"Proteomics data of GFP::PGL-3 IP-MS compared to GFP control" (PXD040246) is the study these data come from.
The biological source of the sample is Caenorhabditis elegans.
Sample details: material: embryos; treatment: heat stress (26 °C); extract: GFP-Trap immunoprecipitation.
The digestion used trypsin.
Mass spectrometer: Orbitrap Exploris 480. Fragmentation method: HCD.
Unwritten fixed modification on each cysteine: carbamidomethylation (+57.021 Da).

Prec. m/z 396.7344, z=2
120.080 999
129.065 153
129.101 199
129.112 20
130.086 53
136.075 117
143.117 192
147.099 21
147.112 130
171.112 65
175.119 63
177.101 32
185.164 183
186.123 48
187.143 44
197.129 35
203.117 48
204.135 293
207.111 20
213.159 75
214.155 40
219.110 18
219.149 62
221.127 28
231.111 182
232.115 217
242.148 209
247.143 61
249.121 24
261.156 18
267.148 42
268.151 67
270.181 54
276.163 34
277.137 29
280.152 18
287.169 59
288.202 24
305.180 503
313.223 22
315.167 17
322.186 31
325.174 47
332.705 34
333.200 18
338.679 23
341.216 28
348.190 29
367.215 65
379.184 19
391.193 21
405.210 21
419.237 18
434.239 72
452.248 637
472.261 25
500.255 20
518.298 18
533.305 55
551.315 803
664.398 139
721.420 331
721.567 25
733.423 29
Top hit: AGIVFTGK, 0.99
Precursor error: +0.1 ppm
Backbone bonds with an ion: 7 of 7
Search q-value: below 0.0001
Precursor neutral mass: 791.454 Da
Stretches of unproven order: none
Peak assignments: 147.112 = y1, 204.135 = y2, 305.180 = y3, 452.248 = y4, 551.315 = y5, 276.163 = y5++, 664.398 = y6, 332.705 = y6++, 721.420 = y7, 129.065 = b2, 242.148 = b3, 341.216 = b4, 129.101 = y1-H2O, 130.086 = y1-NH3, 186.123 = y2-H2O, 287.169 = y3-H2O, 434.239 = y4-H2O, 533.305 = y5-H2O, 214.155 = a3, 313.223 = a4, 143.117 = internal-GI-CO, 171.112 = internal-GI, 185.164 = internal-IV-CO, 213.159 = internal-IV, 219.149 = internal-VF-CO, 221.127 = internal-FT-CO, 231.111 = internal-FT-H2O, 247.143 = internal-VF, 249.121 = internal-FT, 270.181 = internal-GIV, 348.190 = internal-VFT, 405.210 = internal-VFTG, 120.080 = imm(F)